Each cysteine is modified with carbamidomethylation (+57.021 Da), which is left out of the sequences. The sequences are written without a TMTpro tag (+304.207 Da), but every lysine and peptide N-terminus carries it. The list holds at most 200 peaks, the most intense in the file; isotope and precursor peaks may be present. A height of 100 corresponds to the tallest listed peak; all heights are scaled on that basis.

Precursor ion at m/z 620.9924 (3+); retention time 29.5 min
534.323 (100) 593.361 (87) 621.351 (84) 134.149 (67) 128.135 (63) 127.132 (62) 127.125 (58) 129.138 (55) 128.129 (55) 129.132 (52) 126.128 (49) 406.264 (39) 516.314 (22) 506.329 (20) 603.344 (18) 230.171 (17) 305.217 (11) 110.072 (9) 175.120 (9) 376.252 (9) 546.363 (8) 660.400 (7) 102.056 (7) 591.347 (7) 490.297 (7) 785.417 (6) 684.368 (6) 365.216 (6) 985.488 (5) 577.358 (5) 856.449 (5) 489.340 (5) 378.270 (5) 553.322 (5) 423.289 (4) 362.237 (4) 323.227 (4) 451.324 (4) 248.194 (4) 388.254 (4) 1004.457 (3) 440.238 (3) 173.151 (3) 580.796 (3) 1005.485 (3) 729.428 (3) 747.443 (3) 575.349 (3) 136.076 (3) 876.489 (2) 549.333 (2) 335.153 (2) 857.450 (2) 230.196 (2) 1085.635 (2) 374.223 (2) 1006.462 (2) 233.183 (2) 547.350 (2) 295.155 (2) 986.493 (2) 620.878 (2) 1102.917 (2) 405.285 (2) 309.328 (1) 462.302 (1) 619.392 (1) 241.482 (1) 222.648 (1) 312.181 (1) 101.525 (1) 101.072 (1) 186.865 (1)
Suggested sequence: ALGNSEEATMLQHR (confidence 99%)
PTMs: only the fixed ones | Molecular formula: C71[13C]7H130N22[15N]2O26S | Calculated mass: 1859.9484 Da | Error: +3.7 ppm | Cleavages seen: 13 of 13 | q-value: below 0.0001 | Precursor neutral mass: 1859.955 Da
Marked peaks: 101.072 [imm(Q)]; 102.056 [imm(E)]; 110.072 [imm(H)]; 126.128 [tag reporter]; 127.125 [tag reporter]; 127.132 [tag reporter]; 128.129 [tag reporter]; 128.135 [tag reporter]; 129.132 [tag reporter]; 129.138 [tag reporter]; 134.149 [tag reporter]; 175.120 [y(1)]; 295.155 [y(2)-NH3]; 305.217 [whole tag]; 312.181 [y(2)]; 376.252 [b(1)]; 440.238 [y(3)]; 489.340 [b(2)]; 546.363 [b(3)]; 553.322 [y(4)]; 660.400 [b(4)]; 684.368 [y(5)]; 729.428 [b(5)-H2O]; 747.443 [b(5)]; 785.417 [y(6)]; 856.449 [y(7)]; 857.450 [y(7) isotope]; 876.489 [b(6)]; 985.488 [y(8)]; 986.493 [y(8) isotope]

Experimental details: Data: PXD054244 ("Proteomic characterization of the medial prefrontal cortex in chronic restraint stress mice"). The sample comes from Mus musculus. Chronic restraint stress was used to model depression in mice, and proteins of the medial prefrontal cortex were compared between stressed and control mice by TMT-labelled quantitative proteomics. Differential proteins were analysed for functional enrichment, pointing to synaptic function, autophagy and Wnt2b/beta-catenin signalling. The sample: material: medial prefrontal cortex. Proteolysis: trypsin. Spectra were acquired on Orbitrap Fusion Lumos.